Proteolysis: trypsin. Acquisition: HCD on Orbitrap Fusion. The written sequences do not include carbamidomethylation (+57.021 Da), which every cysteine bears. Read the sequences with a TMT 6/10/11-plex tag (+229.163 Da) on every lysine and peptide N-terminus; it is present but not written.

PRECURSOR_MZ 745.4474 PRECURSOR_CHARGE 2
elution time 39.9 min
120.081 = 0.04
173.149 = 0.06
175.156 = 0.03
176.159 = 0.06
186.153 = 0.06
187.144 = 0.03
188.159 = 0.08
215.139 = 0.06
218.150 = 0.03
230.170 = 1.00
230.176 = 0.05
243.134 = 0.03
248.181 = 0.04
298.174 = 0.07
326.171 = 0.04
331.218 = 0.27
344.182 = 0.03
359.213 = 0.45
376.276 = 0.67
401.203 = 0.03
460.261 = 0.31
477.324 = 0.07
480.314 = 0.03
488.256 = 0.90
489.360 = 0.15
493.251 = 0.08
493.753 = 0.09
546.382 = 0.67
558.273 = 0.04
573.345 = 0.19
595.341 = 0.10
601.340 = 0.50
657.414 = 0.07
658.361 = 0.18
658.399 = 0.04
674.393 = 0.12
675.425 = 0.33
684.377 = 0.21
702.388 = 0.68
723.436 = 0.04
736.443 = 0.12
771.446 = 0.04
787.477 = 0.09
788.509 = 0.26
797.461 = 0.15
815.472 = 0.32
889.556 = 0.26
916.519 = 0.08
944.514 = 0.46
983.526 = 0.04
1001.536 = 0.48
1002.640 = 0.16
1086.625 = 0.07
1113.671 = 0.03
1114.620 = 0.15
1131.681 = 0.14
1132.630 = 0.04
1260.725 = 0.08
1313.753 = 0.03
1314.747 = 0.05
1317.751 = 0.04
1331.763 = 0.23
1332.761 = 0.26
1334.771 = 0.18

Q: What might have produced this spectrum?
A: EELTLEGIK (0.99)

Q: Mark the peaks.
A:
187.144 → int LT-CO
215.139 → int LT
230.170 → cleaved tag
243.134 → int EL
326.171 → int ELT-H2O
331.218 → a1
344.182 → int ELT
359.213 → b1
376.276 → y1
401.203 → int TLEG
460.261 → a2
488.256 → b2
489.360 → y2
546.382 → y3
573.345 → a3
601.340 → b3
657.414 → y4-H2O
658.399 → y4-NH3
674.393 → a4
675.425 → y4
684.377 → b4-H2O
702.388 → b4
736.443 → prec-H2O(2+)
787.477 → a5
788.509 → y5
797.461 → b5-H2O
815.472 → b5
889.556 → y6
916.519 → a6
944.514 → b6
983.526 → b7-H2O
1001.536 → b7
1002.640 → y7
1086.625 → a8
1113.671 → y8-H2O
1114.620 → b8
1131.681 → y8

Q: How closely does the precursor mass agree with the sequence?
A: Theoretical m/z 745.4475; mass error -0.2 ppm.

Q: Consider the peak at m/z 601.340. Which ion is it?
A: The ion at m/z 601.340 is b3, corresponding to the first 3 residues (EEL), charge 1+.

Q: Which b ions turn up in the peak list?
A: b1, b2, b3, b4, b5, b6, b7 and b8.